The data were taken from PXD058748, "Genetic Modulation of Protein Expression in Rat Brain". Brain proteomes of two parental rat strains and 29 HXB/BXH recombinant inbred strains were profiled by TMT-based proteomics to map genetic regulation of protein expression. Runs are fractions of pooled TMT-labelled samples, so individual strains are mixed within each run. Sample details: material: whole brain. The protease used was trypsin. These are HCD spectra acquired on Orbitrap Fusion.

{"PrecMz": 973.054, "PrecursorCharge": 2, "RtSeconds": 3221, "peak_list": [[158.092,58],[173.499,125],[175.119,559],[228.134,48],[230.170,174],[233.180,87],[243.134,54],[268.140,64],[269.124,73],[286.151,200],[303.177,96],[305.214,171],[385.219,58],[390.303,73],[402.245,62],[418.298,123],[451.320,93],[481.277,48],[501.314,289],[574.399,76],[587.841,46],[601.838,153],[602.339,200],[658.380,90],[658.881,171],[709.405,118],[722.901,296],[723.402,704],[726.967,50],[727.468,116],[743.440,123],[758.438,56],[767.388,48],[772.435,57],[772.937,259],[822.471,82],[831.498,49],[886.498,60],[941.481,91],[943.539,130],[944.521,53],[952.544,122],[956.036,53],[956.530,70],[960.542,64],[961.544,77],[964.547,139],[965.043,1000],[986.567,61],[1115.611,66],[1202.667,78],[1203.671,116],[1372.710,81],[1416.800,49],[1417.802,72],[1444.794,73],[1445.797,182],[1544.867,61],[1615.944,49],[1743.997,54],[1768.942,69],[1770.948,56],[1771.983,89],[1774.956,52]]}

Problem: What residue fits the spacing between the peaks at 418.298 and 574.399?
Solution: The match is arginine (R): gap 156.101, residue mass 156.101.

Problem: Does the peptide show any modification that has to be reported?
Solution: Yes. Modification(s): a TMTpro tag on the N-terminus.

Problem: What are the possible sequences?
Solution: [+304.2071]-IRQEEIEIEVVQR
Posterior probability: 99%

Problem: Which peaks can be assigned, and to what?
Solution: y1-NH3 158.09, y1 175.12, y2-NH3 286.15, y2 303.18, tag ion 305.21, y3-NH3 385.22, a1 390.30, y3 402.25, b1 418.30, y4 501.31, b2 574.40, b7 2+ 601.84, b7 2+ 13C 602.34, b8 2+ 658.38, b9 2+ 722.90, y6 743.44, b10 2+ 772.44, b4 831.50, b5 960.54, b5 13C 961.54, prec-NH3 2+ 964.55, b7 1202.67, b7 13C 1203.67, a9 1416.80, a9 13C 1417.80, b9 1444.79

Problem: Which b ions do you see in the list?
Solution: b1, b2, b4, b5, b7, b8, b9 and b10.